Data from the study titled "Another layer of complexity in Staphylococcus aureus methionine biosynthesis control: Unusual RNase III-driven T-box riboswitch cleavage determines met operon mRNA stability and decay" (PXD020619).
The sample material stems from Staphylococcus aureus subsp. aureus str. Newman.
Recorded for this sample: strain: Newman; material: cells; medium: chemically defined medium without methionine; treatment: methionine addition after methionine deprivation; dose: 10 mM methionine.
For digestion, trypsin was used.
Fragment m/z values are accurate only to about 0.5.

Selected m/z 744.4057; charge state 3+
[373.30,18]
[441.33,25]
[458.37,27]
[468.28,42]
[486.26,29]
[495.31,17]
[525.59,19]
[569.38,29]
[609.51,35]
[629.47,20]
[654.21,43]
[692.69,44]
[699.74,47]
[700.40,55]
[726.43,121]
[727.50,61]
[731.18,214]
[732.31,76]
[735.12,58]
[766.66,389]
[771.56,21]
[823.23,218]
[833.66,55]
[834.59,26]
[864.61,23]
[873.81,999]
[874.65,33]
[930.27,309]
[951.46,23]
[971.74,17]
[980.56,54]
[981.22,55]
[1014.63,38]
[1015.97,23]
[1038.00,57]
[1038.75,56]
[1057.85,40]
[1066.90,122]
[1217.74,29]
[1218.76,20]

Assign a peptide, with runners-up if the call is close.
1. VGDTITLASRPASEPLQGYKK (0.99)

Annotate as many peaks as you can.
373.30: b(4)
468.28: b(5)-H2O
486.26: b(5)
495.31: y(4)
569.38: b(6)-H2O
609.51: y(11)++
700.40: b(7)
731.18: y(13)++
766.66: y(14)++
771.56: b(8)
823.23: y(15)++
833.66: y(7)
834.59: y(7) iso1
864.61: y(16)-H2O++
873.81: y(16)++
930.27: y(17)++
980.56: y(18)++
1014.63: b(10)
1066.90: y(20)++
1217.74: y(11)
1218.76: y(11) iso1

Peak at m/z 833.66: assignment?
m/z 833.66 represents y(7), namely the last 7 residues (PLQGYKK), charge 1+.

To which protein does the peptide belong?
Elongation factor 4 (lepA, A6QHC7), residues 279 to 299.

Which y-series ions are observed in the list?
y4, y7, y11, y13, y14, y15, y16, y17, y18 and y20.